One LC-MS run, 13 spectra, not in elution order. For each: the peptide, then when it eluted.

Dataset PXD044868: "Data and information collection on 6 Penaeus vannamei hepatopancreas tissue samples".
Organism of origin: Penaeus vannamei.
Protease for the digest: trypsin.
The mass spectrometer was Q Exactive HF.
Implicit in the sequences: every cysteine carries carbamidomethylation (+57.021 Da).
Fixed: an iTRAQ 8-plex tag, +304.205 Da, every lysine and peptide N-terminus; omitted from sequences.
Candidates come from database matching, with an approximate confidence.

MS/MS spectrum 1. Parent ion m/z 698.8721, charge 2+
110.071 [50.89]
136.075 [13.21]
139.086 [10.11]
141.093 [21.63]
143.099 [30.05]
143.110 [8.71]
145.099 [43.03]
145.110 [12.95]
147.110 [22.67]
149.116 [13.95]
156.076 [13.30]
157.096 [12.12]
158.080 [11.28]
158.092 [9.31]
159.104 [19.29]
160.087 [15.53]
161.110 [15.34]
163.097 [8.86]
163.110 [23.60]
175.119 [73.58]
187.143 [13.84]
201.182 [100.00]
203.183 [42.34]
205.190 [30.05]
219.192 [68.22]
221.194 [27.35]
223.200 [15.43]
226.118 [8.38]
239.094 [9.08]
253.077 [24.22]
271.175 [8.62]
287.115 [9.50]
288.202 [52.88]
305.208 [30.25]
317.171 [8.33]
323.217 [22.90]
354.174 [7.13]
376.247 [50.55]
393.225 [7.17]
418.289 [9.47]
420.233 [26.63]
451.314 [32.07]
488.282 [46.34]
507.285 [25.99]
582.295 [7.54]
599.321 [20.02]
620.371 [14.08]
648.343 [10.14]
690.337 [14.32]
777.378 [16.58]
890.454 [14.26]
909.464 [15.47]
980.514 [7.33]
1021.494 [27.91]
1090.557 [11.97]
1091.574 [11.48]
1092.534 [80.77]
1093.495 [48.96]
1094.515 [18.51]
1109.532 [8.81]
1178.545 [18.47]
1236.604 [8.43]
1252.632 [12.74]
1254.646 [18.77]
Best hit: AMISSDAEIR (high)
Peak identities:
y1 175.12
y2 288.20
b1 376.25
y4 488.28
y9 1021.49
b2 507.29
y7 777.38
b6 909.46
y6 690.34
y8 890.45
b3 620.37
y1-NH3 158.09
b8 1109.53
y2-NH3 271.18
b7 980.51
RT: 32.3 min

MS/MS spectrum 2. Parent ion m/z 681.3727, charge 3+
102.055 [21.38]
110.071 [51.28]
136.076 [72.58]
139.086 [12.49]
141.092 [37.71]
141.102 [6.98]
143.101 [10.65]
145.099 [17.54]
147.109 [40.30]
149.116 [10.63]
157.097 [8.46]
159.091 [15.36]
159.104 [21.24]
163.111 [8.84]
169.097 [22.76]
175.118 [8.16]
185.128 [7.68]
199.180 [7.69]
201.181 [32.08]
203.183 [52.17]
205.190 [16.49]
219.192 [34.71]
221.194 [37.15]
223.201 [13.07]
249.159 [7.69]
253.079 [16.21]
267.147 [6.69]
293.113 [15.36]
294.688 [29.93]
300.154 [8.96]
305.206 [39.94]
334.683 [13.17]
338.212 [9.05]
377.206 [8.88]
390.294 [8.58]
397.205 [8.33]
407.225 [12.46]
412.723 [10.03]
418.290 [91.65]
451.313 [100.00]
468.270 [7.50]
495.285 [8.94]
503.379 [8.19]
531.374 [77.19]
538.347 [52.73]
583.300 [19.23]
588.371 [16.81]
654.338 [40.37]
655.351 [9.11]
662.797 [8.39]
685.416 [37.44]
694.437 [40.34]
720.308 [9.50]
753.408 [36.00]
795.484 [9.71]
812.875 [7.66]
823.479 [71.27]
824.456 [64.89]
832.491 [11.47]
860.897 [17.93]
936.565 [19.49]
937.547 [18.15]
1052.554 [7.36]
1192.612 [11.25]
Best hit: YDAVALDGTFFSK (high)
Peak identities:
y1 451.31
immonium Y 136.08
b5 824.46
y2 538.35
b3 654.34
y3 685.42
b4 753.41
b2 583.30
b6 937.55
y4 832.49
b9-H2O 1192.61
internal-ALD 300.15
b1 468.27
b7 1052.55
RT: 50.6 min

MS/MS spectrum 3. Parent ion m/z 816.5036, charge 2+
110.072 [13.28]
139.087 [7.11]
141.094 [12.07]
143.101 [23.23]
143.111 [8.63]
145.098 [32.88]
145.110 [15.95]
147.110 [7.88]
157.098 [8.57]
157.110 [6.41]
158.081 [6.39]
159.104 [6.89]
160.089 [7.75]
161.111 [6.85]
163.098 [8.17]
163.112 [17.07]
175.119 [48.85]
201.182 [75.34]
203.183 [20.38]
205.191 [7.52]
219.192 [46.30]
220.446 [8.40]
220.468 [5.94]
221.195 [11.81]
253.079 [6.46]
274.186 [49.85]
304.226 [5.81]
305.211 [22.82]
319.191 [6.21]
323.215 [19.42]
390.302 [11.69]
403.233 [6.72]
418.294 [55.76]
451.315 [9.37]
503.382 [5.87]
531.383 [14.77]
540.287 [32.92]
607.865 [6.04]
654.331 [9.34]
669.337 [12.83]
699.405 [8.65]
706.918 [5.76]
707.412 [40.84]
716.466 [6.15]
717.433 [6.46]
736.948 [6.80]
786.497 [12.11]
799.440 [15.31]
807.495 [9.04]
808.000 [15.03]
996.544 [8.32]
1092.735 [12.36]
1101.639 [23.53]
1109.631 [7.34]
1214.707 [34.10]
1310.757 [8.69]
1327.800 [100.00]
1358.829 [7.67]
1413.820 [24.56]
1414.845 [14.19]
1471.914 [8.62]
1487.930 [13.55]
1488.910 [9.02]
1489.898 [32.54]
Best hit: LIKEHEVR (high)
Peak identities:
b1 418.29
y2 274.19
y1 175.12
y7 1214.71
y4 540.29
y6 1101.64
precursor-NH3^2 808.00
b2 531.38
immonium H 110.07
y5 669.34
b4 1092.74
a1 390.30
precursor-H2O^2 807.50
b6 1358.83
y3 403.23
y1-H2O 157.11
y7^2 607.87
a2 503.38
RT: 24.3 min

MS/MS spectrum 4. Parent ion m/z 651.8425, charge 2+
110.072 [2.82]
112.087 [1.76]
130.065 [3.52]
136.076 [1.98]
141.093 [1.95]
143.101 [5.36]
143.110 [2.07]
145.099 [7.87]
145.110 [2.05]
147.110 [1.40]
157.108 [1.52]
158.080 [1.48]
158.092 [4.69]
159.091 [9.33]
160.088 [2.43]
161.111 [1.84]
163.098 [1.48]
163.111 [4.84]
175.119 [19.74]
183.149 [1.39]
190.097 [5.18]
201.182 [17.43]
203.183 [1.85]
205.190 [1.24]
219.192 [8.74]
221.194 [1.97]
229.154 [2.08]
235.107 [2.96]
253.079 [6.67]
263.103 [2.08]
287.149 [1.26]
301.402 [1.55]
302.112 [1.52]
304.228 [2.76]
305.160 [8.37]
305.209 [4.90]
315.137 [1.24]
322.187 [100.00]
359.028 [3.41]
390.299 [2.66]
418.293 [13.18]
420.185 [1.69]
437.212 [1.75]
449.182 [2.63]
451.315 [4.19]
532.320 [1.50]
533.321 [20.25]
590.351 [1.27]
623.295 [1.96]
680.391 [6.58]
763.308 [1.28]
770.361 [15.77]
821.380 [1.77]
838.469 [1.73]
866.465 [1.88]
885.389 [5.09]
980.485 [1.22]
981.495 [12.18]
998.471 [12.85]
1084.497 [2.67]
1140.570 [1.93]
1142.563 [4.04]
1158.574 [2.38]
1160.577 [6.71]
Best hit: LDFWDFR (high)
Peak identities:
y2 322.19
b2 533.32
y1 175.12
y5 770.36
b1 418.29
b5 981.50
immonium W 159.09
y2-NH3 305.16
b3 680.39
y6 885.39
y1-NH3 158.09
internal-DF-CO 235.11
a1 390.30
internal-DFW 449.18
internal-DF 263.10
y4 623.30
b4 866.47
immonium R-NH3 112.09
y3 437.21
a4 838.47
y3-NH3 420.19
internal-WD 302.11
y1-H2O 157.11
RT: 54.9 min

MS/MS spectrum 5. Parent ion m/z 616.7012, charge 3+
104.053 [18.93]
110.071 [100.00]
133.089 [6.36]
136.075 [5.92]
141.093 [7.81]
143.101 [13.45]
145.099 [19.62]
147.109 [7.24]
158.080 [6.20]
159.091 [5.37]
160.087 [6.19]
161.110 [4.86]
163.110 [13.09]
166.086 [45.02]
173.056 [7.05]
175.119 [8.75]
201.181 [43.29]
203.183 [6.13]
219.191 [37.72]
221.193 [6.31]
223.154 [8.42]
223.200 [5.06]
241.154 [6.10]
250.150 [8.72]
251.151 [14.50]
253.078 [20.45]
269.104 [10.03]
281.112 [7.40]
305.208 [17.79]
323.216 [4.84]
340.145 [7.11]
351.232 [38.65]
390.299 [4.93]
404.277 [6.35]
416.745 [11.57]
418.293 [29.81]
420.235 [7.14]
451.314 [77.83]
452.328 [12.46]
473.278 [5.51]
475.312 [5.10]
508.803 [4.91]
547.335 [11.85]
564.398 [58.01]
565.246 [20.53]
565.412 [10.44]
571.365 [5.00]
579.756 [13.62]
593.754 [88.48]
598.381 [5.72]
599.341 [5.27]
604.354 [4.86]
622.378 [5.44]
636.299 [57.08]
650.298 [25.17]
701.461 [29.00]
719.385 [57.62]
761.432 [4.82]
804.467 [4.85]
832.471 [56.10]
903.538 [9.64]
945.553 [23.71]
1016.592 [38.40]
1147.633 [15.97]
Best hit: LEGDLLAMHLK (high)
Peak identities:
immonium H 110.07
y1 451.31
y2 564.40
b4 719.39
b5 832.47
y3^2 351.23
b7 1016.59
b1 418.29
y3 701.46
b6 945.55
immonium M 104.05
b8 1147.63
internal-HL 251.15
b2 547.34
internal-MH 269.10
y5 903.54
internal-HL-CO 223.15
internal-AMH 340.15
internal-GD 173.06
a1 390.30
b3 604.35
RT: 49.5 min

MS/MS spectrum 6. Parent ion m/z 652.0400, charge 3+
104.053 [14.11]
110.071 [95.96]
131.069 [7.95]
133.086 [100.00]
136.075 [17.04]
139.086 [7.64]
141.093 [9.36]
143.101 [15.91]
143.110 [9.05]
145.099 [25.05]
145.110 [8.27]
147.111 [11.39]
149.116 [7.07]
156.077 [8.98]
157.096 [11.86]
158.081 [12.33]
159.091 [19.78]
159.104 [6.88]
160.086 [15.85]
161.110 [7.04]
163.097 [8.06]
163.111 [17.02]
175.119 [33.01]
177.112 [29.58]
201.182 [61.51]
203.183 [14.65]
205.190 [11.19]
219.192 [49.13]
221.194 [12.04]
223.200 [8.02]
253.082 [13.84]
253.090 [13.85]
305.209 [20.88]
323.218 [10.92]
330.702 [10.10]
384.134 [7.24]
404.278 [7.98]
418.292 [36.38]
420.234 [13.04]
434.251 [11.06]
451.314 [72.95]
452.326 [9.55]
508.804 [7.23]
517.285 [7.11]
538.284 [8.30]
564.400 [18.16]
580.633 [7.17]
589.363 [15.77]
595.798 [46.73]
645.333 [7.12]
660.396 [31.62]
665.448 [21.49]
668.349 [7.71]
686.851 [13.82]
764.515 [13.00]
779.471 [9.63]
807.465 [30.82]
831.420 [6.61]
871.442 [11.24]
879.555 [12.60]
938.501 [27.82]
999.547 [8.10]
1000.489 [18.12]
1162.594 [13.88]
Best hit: LGNAFMHDVTIK (high)
Peak identities:
immonium H 110.07
y1 451.31
b8^2 595.80
b1 418.29
b4 660.40
b5 807.47
b6 938.50
y3 665.45
whole tag 305.21
y2 564.40
b3 589.36
immonium M 104.05
b10-H2O^2 686.85
y4 764.52
a5 779.47
b7^2 538.28
internal-MHD 384.13
y6^2 508.80
b9^2 645.33
RT: 44.5 min

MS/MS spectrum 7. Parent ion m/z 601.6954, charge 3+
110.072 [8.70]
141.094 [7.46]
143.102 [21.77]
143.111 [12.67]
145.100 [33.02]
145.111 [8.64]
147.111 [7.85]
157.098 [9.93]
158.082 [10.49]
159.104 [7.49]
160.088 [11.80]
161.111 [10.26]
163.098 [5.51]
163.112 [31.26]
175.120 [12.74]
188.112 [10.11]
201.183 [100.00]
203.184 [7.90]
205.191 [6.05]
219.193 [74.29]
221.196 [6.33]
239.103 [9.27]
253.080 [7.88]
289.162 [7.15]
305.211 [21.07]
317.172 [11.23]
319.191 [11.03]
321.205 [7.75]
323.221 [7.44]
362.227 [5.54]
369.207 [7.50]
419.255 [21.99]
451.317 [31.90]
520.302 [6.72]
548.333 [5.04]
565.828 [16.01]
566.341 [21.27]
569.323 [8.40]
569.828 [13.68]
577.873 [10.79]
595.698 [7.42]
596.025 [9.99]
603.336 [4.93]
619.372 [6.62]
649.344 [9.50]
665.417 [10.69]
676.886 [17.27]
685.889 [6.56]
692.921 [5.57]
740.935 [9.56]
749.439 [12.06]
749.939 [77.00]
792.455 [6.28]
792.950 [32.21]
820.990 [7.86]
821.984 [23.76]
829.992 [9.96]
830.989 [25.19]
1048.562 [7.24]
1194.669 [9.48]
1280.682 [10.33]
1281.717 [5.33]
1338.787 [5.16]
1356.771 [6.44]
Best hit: NTEGKVDK (high)
Peak identities:
y1 451.32
b1 419.26
y2 566.34
whole tag 305.21
b7^2 676.89
b5^2 569.83
y5^2 577.87
y3 665.42
precursor-NH3^3 596.03
b3 649.34
precursor-H2O^3 595.70
b2 520.30
b6^2 619.37
y7^2 692.92
y2-H2O 548.33
RT: 18.2 min

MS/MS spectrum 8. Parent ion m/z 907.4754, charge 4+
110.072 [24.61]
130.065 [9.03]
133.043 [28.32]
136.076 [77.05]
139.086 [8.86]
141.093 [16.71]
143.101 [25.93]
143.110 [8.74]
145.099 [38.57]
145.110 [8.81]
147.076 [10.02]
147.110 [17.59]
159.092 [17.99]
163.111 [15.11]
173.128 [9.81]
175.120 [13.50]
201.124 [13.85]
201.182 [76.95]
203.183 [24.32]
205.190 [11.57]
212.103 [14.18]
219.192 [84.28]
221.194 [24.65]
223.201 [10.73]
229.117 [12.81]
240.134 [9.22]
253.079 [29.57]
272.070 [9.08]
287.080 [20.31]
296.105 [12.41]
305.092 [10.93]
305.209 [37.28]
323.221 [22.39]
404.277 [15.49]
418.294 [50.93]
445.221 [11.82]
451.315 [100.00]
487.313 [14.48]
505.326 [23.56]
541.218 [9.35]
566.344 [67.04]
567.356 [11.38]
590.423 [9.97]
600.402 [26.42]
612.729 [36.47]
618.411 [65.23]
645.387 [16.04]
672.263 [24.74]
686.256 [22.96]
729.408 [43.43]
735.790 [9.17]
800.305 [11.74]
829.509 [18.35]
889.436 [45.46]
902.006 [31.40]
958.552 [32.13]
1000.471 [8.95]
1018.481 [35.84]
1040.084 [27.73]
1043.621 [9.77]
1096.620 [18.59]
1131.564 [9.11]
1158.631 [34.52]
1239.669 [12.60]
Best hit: LSLPNVDDPKDLYLCGSLECYDK (high)
Peak identities:
y1 451.32
immonium Y 136.08
y2 566.34
b3 618.41
b1 418.29
y4 889.44
y3 729.41
y5 1018.48
b8 1158.63
b12^2 958.55
b11^2 902.01
immonium C(cam) 133.04
b13^2 1040.08
b3-H2O 600.40
b2 505.33
internal-CGS-H2O 287.08
b14^2 1096.62
b5 829.51
internal-DPK 645.39
b2-H2O 487.31
internal-PN 212.10
internal-SL 201.12
internal-DL 229.12
b17-H2O^2 1239.67
y4^2 445.22
internal-CGS 305.09
a3 590.42
internal-SL-CO 173.13
y6 1131.56
y5-H2O 1000.47
RT: 50.8 min

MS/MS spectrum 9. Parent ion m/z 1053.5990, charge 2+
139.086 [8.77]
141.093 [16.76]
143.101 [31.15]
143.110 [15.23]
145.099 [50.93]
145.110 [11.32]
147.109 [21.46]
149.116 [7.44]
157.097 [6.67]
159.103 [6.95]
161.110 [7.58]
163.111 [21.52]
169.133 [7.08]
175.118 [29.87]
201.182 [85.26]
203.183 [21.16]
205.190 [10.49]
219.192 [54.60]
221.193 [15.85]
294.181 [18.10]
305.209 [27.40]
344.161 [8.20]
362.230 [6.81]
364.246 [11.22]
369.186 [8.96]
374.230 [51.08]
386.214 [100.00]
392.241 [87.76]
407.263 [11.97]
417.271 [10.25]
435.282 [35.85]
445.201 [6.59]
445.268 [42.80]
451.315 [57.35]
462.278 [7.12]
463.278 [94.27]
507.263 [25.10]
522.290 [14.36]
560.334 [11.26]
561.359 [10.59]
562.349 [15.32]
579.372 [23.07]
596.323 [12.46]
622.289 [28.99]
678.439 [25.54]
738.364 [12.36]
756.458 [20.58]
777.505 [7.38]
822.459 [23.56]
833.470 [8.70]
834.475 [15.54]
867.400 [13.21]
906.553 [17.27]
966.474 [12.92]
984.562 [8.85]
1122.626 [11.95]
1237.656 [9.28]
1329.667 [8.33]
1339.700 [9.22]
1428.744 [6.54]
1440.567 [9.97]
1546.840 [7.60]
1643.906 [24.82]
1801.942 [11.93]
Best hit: SAPPVIDTDEVVQK (high)
Peak identities:
b2 463.28
b1 392.24
y1 451.32
b2-H2O 445.27
a2 435.28
whole tag 305.21
y3 678.44
y12 1643.91
y12^2 822.46
y2 579.37
b5 756.46
internal-PPV 294.18
y5 906.55
y2-NH3 562.35
internal-PPVID 522.29
internal-PPVI 407.26
y7 1122.63
b3 560.33
a1 364.25
y2-H2O 561.36
y8 1237.66
b7 984.56
b10 1329.67
y11 1546.84
y4 777.51
b11 1428.74
RT: 36.2 min

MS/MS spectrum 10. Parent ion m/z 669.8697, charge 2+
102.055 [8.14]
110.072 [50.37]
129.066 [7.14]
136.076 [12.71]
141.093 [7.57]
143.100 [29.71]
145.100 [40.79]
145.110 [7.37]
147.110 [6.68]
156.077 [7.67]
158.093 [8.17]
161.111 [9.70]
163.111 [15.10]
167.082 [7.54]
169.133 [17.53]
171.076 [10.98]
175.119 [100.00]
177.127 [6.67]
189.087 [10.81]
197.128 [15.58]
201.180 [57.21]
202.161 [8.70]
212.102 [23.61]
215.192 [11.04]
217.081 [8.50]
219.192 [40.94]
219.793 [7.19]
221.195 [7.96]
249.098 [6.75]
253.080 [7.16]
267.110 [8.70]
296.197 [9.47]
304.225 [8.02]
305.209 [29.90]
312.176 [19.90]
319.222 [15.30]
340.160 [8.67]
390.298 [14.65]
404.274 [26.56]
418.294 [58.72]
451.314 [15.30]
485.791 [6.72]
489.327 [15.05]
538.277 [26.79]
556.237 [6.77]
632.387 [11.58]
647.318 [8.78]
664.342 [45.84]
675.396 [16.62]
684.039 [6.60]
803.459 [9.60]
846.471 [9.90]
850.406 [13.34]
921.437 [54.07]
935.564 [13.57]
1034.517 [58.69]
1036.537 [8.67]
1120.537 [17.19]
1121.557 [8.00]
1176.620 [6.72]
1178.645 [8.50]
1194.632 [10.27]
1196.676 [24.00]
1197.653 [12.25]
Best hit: IAADQFVDR (high)
Peak identities:
y1 175.12
b1 418.29
y8 921.44
y5 664.34
b4 675.40
b2 489.33
a1 390.30
y7 850.41
b5 803.46
y5-NH3 647.32
y1-NH3 158.09
RT: 35.7 min

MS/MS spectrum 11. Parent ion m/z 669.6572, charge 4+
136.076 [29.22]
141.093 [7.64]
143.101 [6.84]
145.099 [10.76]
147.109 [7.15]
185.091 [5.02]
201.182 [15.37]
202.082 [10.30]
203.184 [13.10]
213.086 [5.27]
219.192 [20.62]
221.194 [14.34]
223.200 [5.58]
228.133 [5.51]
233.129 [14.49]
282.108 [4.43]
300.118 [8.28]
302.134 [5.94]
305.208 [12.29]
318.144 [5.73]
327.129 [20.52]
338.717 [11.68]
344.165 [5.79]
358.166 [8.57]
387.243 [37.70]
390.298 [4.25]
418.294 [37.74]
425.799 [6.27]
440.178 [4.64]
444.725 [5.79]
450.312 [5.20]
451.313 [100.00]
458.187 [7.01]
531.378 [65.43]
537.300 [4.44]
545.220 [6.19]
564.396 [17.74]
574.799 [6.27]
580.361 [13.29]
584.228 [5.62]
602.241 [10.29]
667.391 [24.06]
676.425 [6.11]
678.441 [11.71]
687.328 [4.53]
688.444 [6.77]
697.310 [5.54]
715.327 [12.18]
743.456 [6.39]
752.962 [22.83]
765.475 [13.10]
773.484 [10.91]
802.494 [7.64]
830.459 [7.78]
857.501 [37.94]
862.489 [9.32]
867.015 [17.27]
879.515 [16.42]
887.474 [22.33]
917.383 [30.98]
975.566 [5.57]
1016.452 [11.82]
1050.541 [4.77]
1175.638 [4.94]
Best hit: LKPLSVEEVEVAPPQK (high)
Peak identities:
y1 451.31
b1 418.29
y4^2 387.24
b8^2 752.96
b10^2 867.02
y3^2 338.72
y4 773.48
b9^2 802.49
b7^2 688.44
b2^2 425.80
y3 676.43
a1 390.30
RT: 40.9 min

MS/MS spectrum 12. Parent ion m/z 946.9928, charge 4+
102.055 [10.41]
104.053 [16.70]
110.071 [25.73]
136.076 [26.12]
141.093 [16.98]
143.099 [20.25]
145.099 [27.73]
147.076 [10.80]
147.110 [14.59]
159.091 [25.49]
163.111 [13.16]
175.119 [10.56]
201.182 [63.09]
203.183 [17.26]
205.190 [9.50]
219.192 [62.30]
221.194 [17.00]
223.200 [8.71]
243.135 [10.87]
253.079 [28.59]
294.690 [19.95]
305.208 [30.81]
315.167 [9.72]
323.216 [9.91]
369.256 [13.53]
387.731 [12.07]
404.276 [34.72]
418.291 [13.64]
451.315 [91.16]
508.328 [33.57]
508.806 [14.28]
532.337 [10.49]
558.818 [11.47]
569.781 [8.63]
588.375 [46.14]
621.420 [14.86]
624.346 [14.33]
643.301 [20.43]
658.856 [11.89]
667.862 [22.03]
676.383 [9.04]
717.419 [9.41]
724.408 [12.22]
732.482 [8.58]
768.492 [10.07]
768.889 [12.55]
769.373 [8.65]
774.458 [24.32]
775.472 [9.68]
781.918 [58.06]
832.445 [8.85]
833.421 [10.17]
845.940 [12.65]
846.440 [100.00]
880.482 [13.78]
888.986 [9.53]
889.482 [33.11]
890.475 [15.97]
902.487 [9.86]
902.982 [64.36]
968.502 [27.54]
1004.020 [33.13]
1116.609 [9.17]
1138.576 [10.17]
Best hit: KYDTMSLDELMALEGFSENIDWHK (high)
Peak identities:
b9^2 846.44
y1 451.32
b10^2 902.98
b8^2 781.92
y2 588.38
b12^2 1004.02
y4 889.48
b11^2 968.50
immonium Y 136.08
immonium H 110.07
immonium W 159.09
y3 774.46
b6^2 667.86
y2^2 294.69
immonium M 104.05
b5^2 624.35
b1^2 369.26
y10^2 768.89
b7^2 724.41
y3^2 387.73
b6-H2O^2 658.86
internal-EL 243.14
immonium E 102.06
y6 1116.61
RT: 54.5 min

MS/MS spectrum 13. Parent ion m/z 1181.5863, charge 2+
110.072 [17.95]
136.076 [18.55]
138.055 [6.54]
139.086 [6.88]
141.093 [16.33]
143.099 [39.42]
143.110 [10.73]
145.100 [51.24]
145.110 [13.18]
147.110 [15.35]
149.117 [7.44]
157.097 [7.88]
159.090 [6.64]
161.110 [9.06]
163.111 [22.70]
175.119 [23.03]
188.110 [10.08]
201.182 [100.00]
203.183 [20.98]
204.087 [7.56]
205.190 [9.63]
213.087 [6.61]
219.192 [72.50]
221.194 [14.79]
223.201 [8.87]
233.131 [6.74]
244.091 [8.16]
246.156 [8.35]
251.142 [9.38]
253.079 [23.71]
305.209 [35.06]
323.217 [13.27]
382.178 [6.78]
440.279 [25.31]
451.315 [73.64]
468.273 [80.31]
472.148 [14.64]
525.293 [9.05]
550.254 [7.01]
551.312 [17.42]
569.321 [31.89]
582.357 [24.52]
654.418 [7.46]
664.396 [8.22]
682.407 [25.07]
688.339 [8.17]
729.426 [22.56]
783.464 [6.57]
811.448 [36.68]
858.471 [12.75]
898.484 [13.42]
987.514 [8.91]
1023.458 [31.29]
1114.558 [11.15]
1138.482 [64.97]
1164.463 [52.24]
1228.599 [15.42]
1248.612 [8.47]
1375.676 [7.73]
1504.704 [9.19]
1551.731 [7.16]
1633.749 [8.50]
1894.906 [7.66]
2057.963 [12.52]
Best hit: YTLESSENFEEFMK (high)
Peak identities:
b1 468.27
y1 451.32
b4 811.45
b2 569.32
a1 440.28
b3 682.41
y2 582.36
y3 729.43
immonium Y 136.08
b2-H2O 551.31
b8 1228.60
b5 898.48
y4 858.47
b7 1114.56
b10 1504.70
y5 987.51
b11 1633.75
y7 1248.61
b3-H2O 664.40
b9 1375.68
y13 1894.91
a3 654.42
y10 1551.73
RT: 49.6 min